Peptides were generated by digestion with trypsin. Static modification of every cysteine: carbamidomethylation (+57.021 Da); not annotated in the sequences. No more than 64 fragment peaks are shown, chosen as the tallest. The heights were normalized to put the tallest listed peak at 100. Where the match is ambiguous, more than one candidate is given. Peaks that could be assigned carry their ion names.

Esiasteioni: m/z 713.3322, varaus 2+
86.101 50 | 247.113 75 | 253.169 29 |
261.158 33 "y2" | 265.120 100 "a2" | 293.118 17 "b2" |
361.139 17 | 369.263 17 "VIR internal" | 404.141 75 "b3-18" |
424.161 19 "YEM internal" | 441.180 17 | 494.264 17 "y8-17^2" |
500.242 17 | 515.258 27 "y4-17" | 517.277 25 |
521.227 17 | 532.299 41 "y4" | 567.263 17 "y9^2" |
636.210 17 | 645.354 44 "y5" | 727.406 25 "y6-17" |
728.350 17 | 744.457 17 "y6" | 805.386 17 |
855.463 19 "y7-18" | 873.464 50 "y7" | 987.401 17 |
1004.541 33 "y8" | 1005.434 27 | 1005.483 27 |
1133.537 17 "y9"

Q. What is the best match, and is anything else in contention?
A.
1. EYEMEVIRDNK (0.99)

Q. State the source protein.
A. Carbamoyl phosphate synthase large chain (carB, A0ABD7CDI0, Helicobacter pylori), residues 213 to 223.

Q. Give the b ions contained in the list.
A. b2.